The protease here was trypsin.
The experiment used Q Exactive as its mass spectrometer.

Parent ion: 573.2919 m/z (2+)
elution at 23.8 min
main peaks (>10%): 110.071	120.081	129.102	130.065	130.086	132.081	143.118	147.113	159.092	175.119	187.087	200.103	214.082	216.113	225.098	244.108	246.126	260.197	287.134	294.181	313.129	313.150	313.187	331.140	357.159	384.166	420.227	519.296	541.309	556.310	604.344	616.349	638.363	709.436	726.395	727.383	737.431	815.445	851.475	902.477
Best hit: GWSAQPVC(cam)IK
ID confidence: 0.99
Mods: carbamidomethylation on C8 | Monoisotopic mass: 1144.5699 Da | Intensity explained: 54% | Cleavages seen: 7 of 9 | Order taken from the database: G1-W2, A4-Q5
Fragment ions:
| m/z | ion |
|---|---|
| 129.102 | y1-H2O |
| 130.086 | y1-NH3 |
| 147.113 | y1 |
| 159.092 | imm W |
| 200.103 | int. AQ |
| 216.113 | a2 |
| 244.108 | b2 |
| 260.197 | y2 |
| 287.134 | int. SAQ |
| 313.129 | b3-H2O |
| 331.140 | b3 |
| 357.159 | int. PVC(cam) |
| 384.166 | b4-H2O |
| 420.227 | y3 |
| 519.296 | y4 |
| 616.349 | y5 |
| 727.383 | y6-NH3 |
| 815.445 | y7 |
| 902.477 | y8 |